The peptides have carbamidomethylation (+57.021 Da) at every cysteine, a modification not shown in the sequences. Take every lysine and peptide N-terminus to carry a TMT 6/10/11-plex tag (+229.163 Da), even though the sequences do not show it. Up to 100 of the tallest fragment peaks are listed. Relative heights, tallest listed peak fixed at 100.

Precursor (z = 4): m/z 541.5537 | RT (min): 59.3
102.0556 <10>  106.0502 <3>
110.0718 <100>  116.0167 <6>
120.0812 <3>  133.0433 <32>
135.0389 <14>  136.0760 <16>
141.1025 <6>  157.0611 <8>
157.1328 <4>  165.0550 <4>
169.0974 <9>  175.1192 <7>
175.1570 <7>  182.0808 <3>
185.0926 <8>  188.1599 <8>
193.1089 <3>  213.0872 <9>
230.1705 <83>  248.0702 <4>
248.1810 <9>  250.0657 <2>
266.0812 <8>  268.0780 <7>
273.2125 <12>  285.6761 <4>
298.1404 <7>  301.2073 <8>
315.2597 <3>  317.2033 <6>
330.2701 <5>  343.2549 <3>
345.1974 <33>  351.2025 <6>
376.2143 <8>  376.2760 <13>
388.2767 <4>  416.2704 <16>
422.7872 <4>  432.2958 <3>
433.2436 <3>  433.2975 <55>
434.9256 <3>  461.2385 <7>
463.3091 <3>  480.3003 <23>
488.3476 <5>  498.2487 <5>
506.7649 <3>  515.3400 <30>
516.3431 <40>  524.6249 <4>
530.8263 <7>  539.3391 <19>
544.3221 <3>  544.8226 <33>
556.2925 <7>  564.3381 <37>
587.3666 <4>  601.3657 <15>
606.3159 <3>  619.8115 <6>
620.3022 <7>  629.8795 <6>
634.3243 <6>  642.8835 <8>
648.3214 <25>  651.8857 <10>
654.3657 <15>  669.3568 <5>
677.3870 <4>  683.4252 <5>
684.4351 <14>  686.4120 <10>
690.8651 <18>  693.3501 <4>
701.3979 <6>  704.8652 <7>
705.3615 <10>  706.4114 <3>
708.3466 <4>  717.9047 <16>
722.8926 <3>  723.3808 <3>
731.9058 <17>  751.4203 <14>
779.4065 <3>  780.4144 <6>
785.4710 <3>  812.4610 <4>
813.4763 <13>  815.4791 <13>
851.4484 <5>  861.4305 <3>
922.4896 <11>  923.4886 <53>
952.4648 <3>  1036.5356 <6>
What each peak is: 102.06 = immonium E, 110.07 = immonium H, 133.04 = immonium C(cam), 230.17 = tag ion, 315.26 = a1, 343.25 = b1, 351.20 = y4^2, 376.28 = y1, 416.27 = y2-NH3, 422.79 = b4^2, 433.30 = y2, 480.30 = b5^2, 544.82 = b6^2, 564.34 = y3, 601.37 = b7^2, 642.88 = b8-H2O^2, 651.89 = b8^2, 701.40 = y4, 722.89 = b9-H2O^2, 731.91 = b9^2, 861.43 = y5
Top candidate: ISGKDEITCHMGK - very high, 99%
Elemental formula: C84[13C]12H162N21[15N]3O27S2 | Explained intensity: 41% | Cleavages seen: 10 of 12 | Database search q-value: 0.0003 | Organism: Felis catus | Residues whose order the peaks leave open: S2-K4
Likely co-fragmented peptide: DPNHYRPEGLPDKY (4+), giving 182.08 = y1, 539.34 = y2, 556.29 = b3, 654.37 = y3, 693.35 = b4, 751.42 = y4

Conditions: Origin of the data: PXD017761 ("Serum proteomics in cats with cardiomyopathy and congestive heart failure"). Sample from Felis catus. Conditions of this sample: material: serum. The peptides come from proteins digested with trypsin. MS instrument: Q Exactive.